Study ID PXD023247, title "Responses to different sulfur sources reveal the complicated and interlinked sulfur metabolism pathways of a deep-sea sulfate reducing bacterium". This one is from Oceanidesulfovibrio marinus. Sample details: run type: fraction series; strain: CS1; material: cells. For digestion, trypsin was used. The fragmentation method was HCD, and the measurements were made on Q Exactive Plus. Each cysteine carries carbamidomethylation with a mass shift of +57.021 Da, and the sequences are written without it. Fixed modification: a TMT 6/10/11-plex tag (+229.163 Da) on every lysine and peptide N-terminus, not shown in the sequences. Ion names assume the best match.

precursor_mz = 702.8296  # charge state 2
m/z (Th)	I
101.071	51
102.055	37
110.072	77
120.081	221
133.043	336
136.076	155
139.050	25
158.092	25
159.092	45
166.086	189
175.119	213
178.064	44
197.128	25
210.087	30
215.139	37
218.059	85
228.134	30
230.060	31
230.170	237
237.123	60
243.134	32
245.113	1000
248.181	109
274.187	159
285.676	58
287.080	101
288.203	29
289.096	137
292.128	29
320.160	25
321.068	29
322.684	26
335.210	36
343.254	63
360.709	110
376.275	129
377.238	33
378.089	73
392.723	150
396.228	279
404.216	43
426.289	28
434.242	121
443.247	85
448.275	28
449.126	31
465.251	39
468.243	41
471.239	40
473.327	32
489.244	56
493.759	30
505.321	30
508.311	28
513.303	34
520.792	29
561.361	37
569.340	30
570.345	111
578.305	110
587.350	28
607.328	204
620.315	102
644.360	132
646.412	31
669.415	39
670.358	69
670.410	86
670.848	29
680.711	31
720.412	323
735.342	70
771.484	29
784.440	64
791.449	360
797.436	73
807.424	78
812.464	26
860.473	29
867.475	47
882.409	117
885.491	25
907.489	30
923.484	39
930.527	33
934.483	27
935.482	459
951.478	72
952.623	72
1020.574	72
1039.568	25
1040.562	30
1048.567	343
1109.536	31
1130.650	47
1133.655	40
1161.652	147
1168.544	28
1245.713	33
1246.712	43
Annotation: E immonium at 102.055; F immonium at 120.081; C(cam) immonium at 133.043; y1 at 166.086; intact tag at 230.170; y2 at 237.123; b3 at 607.328; b4 at 720.412; b5 at 791.449; a6 at 923.484; b6 at 951.478
Peptide: TFELACCGAF [almost certain, 98%]
Modified residues: only the fixed ones
Calculated mass: 1403.6416 Da
Bond coverage: 6 of 9
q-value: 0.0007
Protein match: Spore protein YkvP/CgeB glycosyl transferase-like domain-containing protein (DQK91_06600, A0A6P1ZIG8)
Residues: 270-279
Precursor neutral mass: 1403.645 Da